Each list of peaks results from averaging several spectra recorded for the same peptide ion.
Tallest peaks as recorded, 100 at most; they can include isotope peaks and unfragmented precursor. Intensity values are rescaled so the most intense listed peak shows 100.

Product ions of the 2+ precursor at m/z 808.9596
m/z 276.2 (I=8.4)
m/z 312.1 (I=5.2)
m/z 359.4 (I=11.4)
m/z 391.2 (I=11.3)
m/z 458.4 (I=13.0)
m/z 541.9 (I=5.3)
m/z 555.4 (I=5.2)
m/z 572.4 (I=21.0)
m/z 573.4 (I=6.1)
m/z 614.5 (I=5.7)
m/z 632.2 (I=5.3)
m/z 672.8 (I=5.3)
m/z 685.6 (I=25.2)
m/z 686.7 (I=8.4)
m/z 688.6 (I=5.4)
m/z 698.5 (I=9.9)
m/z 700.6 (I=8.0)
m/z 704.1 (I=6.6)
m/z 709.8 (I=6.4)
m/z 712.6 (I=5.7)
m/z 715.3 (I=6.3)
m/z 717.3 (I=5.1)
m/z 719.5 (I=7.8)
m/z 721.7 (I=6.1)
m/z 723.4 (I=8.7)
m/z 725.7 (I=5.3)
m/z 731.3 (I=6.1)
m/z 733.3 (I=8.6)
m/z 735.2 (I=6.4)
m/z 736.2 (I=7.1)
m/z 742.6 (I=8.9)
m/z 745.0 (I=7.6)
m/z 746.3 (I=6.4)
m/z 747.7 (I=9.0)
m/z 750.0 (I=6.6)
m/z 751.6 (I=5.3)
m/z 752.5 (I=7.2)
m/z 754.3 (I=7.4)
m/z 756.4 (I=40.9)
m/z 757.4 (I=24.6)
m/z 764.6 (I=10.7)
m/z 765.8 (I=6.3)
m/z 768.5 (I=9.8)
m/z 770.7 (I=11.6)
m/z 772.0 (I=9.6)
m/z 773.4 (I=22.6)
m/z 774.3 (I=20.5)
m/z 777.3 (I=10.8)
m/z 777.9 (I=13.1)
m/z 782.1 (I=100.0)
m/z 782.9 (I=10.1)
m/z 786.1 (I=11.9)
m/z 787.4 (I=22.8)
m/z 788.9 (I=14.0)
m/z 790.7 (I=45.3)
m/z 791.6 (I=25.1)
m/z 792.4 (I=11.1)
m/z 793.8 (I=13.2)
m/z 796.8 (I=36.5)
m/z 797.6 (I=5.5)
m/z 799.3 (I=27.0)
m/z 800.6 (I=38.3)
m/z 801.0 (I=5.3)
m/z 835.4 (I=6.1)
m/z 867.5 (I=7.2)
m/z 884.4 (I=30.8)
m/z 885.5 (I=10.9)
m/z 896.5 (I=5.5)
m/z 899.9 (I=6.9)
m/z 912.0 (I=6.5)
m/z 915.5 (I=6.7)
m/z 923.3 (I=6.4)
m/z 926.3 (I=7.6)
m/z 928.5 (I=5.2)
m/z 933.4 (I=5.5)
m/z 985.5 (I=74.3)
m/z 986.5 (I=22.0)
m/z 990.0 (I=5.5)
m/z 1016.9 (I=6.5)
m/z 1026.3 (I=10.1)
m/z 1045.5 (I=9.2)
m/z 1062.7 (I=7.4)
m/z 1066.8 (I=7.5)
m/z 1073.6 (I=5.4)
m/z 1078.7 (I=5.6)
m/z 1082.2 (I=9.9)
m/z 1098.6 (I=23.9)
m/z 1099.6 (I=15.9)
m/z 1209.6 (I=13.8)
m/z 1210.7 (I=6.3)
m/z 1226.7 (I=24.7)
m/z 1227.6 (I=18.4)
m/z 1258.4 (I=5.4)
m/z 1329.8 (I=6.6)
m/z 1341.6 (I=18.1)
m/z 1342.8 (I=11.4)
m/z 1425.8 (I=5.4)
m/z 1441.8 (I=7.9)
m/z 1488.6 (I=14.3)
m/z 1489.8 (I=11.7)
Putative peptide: KFDQLTQALNVAIR
Match confidence: 99%
Chemical formula: C72H121N21O21; Share of listed intensity explained: 39%; Taxon: Schizosaccharomyces pombe; Order taken from the database: I13-R14
Fragment ions: b2 at 276.2; y3 at 359.4; b3 at 391.2; y4 at 458.4; y5-NH3 at 555.4; y5 at 572.4; y5 iso1 at 573.4; b5 at 632.2; y6 at 685.6; y6 iso1 at 686.7; b6-H2O at 715.3; b6 at 733.3; y13²⁺ at 745.0; y7 at 756.4; y7 iso1 at 757.4; y8-NH3 at 867.5; y8 at 884.4; y8 iso1 at 885.5; b8-NH3 at 915.5; y9 at 985.5; y9 iso1 at 986.5; b9 at 1045.5; y10 at 1098.6; y10 iso1 at 1099.6; y11-NH3 at 1209.6; y11-NH3 iso1 at 1210.7; y11 at 1226.7; y11 iso1 at 1227.6; b12 at 1329.8; y12 at 1341.6; b13-NH3 at 1425.8; y13 at 1488.6

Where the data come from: The sample analysed here came from Schizosaccharomyces pombe. The method of fragmentation was CID. MS2 resolution: low (0.5 m/z tolerance).